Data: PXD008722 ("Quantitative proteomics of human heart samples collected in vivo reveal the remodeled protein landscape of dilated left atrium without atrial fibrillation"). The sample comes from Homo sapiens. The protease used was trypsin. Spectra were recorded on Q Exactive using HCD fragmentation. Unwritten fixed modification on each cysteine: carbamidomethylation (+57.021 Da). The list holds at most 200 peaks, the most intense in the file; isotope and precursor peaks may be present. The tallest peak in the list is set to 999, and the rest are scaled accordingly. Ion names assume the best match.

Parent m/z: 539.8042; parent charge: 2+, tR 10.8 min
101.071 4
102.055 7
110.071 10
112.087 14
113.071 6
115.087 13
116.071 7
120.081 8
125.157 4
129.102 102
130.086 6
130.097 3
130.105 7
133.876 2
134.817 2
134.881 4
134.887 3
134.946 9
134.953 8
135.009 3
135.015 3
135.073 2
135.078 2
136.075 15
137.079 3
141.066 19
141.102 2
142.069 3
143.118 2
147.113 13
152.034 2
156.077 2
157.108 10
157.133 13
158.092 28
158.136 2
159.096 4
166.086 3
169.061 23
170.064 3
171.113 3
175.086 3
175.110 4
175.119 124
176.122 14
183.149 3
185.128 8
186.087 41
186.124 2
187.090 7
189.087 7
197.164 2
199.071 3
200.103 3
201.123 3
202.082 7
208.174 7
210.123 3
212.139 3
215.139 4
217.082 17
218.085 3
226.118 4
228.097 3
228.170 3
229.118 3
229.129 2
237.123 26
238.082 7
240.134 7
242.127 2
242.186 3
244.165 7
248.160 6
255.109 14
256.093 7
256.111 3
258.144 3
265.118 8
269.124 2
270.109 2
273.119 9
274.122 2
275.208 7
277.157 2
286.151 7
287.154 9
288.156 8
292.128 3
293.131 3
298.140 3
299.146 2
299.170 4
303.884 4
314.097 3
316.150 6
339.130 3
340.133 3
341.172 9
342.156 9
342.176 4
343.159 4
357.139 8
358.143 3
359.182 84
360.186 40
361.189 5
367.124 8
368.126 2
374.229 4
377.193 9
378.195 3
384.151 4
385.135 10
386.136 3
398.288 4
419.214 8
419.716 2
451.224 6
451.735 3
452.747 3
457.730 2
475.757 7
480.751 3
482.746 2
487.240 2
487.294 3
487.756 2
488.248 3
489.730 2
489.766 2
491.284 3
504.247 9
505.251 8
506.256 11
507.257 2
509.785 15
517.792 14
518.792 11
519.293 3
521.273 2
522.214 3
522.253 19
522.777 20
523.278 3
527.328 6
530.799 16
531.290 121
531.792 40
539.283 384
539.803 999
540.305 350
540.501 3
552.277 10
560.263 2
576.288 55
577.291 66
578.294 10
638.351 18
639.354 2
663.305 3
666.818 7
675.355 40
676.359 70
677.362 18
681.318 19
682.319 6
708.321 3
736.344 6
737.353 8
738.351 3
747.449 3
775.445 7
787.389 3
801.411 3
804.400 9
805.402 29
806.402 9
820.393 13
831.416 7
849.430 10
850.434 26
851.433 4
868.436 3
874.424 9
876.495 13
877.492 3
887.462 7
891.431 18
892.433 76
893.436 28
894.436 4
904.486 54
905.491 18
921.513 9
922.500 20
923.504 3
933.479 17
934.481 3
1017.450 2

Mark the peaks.
m/z 175.12: y1 +R
m/z 451.22: y3 +FE
m/z 552.28: y4 +T
m/z 681.32: y5 +E
m/z 419.21: y6^2 +R
m/z 475.76: y7^2 +L
m/z 242.19: b2 +KL
m/z 398.29: b3 +R
m/z 527.33: b4 +E
m/z 775.45: b6 +TF
m/z 904.49: b7 +E
m/z 452.75: b7^2
m/z 157.11: y1-H2O
m/z 158.09: y1-NH3
m/z 286.15: y2-H2O
m/z 663.31: y5-H2O
m/z 820.39: y6-NH3
m/z 933.48: y7-NH3
m/z 887.46: b7-NH3
m/z 747.45: a6
m/z 876.50: a7
m/z 530.80: precursor-H2O^2
m/z 531.29: precursor-NH3^2
m/z 539.80: precursor^2
m/z 102.06: imm E
m/z 112.09: imm R-NH3
m/z 120.08: imm F
m/z 159.10: y1-NH3 iso1
m/z 176.12: y1 iso1
m/z 419.72: y6^2 iso1
m/z 531.79: precursor-NH3^2 iso1
m/z 540.31: precursor^2 iso1
m/z 682.32: y5 iso1
m/z 877.49: a7 iso1
m/z 905.49: b7 iso1
m/z 934.48: y7-NH3 iso1

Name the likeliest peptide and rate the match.
KLRETFER
Assignment confidence: confident